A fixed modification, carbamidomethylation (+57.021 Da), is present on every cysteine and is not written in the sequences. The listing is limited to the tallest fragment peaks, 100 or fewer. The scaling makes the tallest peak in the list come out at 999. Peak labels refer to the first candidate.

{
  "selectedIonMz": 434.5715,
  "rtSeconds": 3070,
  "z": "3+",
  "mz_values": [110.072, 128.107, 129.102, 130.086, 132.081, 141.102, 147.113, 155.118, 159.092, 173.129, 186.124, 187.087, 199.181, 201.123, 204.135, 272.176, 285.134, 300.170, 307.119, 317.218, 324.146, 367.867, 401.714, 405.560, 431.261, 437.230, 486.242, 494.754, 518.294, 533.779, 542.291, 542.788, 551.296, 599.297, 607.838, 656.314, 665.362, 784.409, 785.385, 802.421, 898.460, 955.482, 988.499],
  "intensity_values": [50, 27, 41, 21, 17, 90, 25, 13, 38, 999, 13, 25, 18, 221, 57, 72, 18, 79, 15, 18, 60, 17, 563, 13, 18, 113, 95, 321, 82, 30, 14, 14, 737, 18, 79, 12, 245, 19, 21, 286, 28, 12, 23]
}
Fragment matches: 173.129 a2, 551.296 y9^2, 401.714 y7^2, 494.754 y8^2, 802.421 y7, 665.362 y6, 201.123 b2, 437.230 internal LWH, 486.242 y8-17^2, 518.294 y5, 607.838 y10^2, 300.170 internal LW, 272.176 internal LW-28, 324.146 internal WH, 204.135 y2, 110.072 imm. H, 129.102 y1-18, 159.092 imm. W, 147.113 y1, 988.499 y8, 130.086 y1-17, 784.409 b6, 317.218 y3, 285.134 internal HF, 431.261 y4, 367.867 y9^3, 542.788 y9-17^2, 542.291 y9-18^2, 405.560 y10^3, 186.124 y2-18
Possible peptides:
- SLLWHFSNLGK [0.99]
Modified residues: none
Precursor error: -0.1 ppm
Intensity explained: 93%
Bonds covered: 10 of 10
Organism: Homo sapiens
Residues whose order the peaks leave open: none

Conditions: The biological material was derived from Homo sapiens. The proteins had been digested by trypsin. Fragmented using HCD.